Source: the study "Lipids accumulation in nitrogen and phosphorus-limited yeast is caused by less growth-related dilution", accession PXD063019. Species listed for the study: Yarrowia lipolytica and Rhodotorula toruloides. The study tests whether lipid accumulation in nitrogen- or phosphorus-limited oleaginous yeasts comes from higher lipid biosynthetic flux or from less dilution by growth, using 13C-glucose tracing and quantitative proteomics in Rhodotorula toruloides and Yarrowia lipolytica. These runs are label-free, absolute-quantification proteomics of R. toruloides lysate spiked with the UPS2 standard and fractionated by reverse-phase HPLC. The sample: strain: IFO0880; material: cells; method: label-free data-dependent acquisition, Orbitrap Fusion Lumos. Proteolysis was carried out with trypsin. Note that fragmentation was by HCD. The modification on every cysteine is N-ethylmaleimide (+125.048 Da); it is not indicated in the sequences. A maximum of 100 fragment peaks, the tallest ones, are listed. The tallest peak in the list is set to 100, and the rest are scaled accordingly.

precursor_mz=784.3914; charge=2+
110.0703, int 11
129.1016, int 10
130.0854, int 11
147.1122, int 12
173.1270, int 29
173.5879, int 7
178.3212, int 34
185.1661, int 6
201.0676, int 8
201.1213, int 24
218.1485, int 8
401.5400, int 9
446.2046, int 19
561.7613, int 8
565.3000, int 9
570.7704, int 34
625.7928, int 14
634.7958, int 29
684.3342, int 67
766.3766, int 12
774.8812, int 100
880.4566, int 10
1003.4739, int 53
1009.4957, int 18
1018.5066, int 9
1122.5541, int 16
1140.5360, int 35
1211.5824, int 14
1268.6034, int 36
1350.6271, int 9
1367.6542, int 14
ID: SIVGAHSVEELCAK (99%)
Mass error: -1.9 ppm
Matched intensity: 70%
Cleavages seen: 10 of 13
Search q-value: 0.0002
Measured neutral mass: 1566.768 Da
Peak assignments: 684.33: y12 2+, 1003.47: y8, 1268.60: y11, 1140.54: y9, 570.77: y9 2+, 173.13: a2, 634.80: y11 2+, 201.12: b2, 446.20: y3, 1009.50: b10, 1211.58: y10, 1367.65: y12, 625.79: y11-H2O 2+, 147.11: y1, 130.09: y1-NH3, 110.07: immonium H, 129.10: y1-H2O, 880.46: b9, 1350.63: b12, 565.30: b6, 561.76: y9-H2O 2+, 218.15: y2